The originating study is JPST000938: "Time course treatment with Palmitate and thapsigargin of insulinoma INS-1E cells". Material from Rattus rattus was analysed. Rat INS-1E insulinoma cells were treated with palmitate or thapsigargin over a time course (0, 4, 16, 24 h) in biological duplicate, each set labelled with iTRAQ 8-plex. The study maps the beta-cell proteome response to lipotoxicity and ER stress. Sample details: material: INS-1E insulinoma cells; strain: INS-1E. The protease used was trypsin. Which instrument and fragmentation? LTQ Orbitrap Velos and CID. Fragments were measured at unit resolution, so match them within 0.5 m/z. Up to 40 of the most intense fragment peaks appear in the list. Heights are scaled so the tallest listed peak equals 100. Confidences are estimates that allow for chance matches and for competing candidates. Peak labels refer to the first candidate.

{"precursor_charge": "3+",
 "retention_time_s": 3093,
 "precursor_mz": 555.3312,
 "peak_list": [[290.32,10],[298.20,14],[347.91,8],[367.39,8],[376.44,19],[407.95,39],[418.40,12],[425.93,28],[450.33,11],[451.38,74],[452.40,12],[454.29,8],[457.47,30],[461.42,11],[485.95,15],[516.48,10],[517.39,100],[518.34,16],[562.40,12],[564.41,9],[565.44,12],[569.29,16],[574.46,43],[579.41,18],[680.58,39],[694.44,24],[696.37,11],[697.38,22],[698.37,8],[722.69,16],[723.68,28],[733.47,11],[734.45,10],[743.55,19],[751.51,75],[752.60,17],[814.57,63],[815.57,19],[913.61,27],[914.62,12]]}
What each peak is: 451.38 = y(1), 579.41 = y(2), 290.32 = y(2)++, 694.44 = y(3), 347.91 = y(3)++, 751.51 = y(4), 376.44 = y(4)++, 425.93 = y(5)++, 461.42 = y(6)++, 574.46 = y(8)++, 418.40 = b(1), 517.39 = b(2), 743.55 = b(4), 814.57 = b(5), 407.95 = b(5)++, 913.61 = b(6), 457.47 = b(6)++, 485.95 = b(7)++, 562.40 = y(2)-NH3, 733.47 = y(4)-H2O, 367.39 = y(4)-H2O++, 452.40 = y(1) iso1, 518.34 = b(2) iso1, 752.60 = y(4) iso1, 815.57 = b(5) iso1, 914.62 = b(6) iso1
Best hit: (+304.21)-LVPEAVGDQK(+304.21) (secure)
Modified residues: an iTRAQ 8-plex tag on the N-terminus and an iTRAQ 8-plex tag on K10; Elemental formula: C60[13C]14H126N18[15N]2O22; Calculated monoisotopic mass: 1662.9766 Da; Intensity explained: 77%; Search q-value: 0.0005; Observed mass: 1662.972 Da